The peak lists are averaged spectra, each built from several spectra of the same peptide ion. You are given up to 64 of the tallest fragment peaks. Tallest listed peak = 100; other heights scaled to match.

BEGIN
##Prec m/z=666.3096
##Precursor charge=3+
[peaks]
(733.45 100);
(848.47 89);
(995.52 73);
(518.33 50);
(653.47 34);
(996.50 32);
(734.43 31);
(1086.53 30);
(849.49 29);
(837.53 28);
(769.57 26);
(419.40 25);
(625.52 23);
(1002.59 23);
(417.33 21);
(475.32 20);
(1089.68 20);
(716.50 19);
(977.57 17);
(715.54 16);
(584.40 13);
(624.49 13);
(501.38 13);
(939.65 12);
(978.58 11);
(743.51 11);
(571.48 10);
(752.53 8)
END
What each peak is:
y_3 +QNR 417.33
y_4 +T 518.33
y_6 +SQ 733.45
y_7 +D 848.47
y_8 +F 995.52
b_6 653.47
b_9 +DSM[Oxidation] 1002.59
y_6-17 716.50
y_8-18 977.57
b_8-18 837.53
b_8-18^2 419.40
y_6 M+1 734.43
y_7 M+1 849.49
y_8-18 M+1 978.58
y_8 M+1 996.50
Ranked matches:
#1 QRAPTVDSM[Oxidation]FDSQTQNR [90%]
Molecular formula: C80H129N27O31S
Theoretical neutral mass: 1995.9069 Da
Intensity explained: 73%
Cleavages seen: 6 of 16

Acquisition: The origin of the sample is Zea mays. Precursor fragmentation: HCD. Fragment m/z values are accurate only to about 0.5.